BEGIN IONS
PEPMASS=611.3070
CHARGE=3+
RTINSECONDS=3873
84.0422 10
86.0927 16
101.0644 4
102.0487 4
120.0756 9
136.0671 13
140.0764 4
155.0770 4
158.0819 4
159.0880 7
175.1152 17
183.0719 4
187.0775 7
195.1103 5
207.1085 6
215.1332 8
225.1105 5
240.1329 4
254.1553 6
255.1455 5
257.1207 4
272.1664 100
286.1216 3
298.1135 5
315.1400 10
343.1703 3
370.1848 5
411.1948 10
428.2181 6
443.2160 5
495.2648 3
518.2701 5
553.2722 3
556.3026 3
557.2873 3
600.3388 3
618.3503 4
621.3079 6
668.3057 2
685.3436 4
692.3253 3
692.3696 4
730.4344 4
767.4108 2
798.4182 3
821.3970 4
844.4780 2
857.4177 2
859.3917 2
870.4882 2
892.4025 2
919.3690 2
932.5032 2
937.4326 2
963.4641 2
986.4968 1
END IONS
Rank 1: ELWQQLAAAEASFDPR [0.99]
Chemical formula: C82H122N22O26
Calculated monoisotopic mass: 1830.8901 Da
Mass error: +5.0 ppm
Explained intensity: 51%
Bonds covered: 10 of 15
Stretches of unproven order: E1-Q4, S12-D14
Peak annotations: {"E-H2O immonium": 84.0422, "y1+": 175.1152, "a2+": 215.1332, "y2-NH3+": 255.1455, "internal QQ": 257.1207, "y2+": 272.1664, "y3-NH3+": 370.1848, "y7++": 411.1948, "b4+": 557.2873, "y5+": 621.3079, "b5-NH3+": 668.3057, "b5+": 685.3436, "y6+": 692.3253, "b6+": 798.4182, "y7+": 821.3970, "y8+": 892.4025, "y9+": 963.4641}

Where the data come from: Phosphoproteomic-style LC-MS/MS runs of what is probably Klebsiella pneumoniae, with peptides enriched by hydroxy acid-modified metal oxide chromatography (HAMMOC). Runs include enriched samples, a precipitate fraction and a magA-labelled sample set, each in duplicate. Digested with trypsin.